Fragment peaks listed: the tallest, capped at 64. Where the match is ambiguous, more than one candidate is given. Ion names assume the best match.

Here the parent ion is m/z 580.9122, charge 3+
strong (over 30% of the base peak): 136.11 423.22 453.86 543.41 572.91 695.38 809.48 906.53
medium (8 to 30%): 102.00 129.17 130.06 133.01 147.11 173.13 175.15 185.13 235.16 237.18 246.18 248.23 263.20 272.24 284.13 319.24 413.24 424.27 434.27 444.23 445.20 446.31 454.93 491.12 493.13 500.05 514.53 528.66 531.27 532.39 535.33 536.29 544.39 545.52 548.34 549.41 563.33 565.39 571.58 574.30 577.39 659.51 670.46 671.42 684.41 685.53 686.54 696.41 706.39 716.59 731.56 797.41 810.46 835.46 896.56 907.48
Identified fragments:
ion	m/z
y1	147.11
y2	248.23
y3	319.24
y4	434.27
y5	535.33
y6	695.38
y7	809.48
y8	906.53
y8^2	453.86
b2	263.20
b3	423.22
b5	577.39
b6	706.39
b7	835.46
y1-18	129.17
a2	235.16
Y immonium	136.11
y6 13C	696.41
y7 13C	810.46
y8 13C	907.48
Potential peptides:
#1 YVC(cam)PGEEPNC(cam)TDATK	very high, 99%
Mods: carbamidomethylation on C3 and carbamidomethylation on C10 | Calculated monoisotopic mass: 1739.7131 Da | Share of listed intensity explained: 38% | Backbone bonds with an ion: 12 of 14 | Source protein: SAG-related sequence SRS25 (SRS25, S8FBZ9) | Protein's organism: Toxoplasma gondii

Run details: Source organism: Toxoplasma gondii. Protease used: trypsin. Note that the instrument was Orbitrap Eclipse. Fragment tolerance: 0.5 m/z.